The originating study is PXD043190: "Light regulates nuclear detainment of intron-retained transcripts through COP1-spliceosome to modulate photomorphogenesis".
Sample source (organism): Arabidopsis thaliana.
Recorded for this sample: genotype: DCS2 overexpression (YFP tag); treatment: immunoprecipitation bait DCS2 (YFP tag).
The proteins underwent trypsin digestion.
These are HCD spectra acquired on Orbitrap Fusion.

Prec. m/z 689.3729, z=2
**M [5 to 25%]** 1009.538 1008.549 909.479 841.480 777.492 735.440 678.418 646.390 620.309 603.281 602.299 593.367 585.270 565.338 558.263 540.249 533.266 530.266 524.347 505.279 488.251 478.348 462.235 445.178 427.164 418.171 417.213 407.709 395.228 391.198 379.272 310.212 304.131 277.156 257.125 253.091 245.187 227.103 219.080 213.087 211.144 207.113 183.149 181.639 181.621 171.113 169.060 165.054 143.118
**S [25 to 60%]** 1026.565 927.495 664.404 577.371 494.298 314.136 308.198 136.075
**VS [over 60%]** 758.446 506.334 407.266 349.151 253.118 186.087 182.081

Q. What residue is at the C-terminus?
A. Tyrosine, symbol Y.

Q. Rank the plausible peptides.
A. {"ANYLASPPLVVAY": "99%"}

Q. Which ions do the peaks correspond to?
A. y1 182.081; y2 253.118; y7 758.446; b2 186.087; b3 349.151; b4 462.235; b5 533.266; b6 620.309; b9 927.495; b10 1026.565; b2-NH3 169.060; b6-H2O 602.299; b6-NH3 603.281; b9-H2O 909.479; b10-H2O 1008.549; b10-NH3 1009.538; a5 505.279; int. VA-CO 143.118; int. VA 171.113; int. PL-CO 183.149; int. PL 211.144; int. YL 277.156; int. PPL 308.198; int. PLV 310.212; int. NYL 391.198; int. SPPL 395.228; int. PPLV 407.266; int. PPLVV 506.334; int. PPLVVA 577.371; imm. Y 136.075

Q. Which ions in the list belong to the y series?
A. y1, y2 and y7.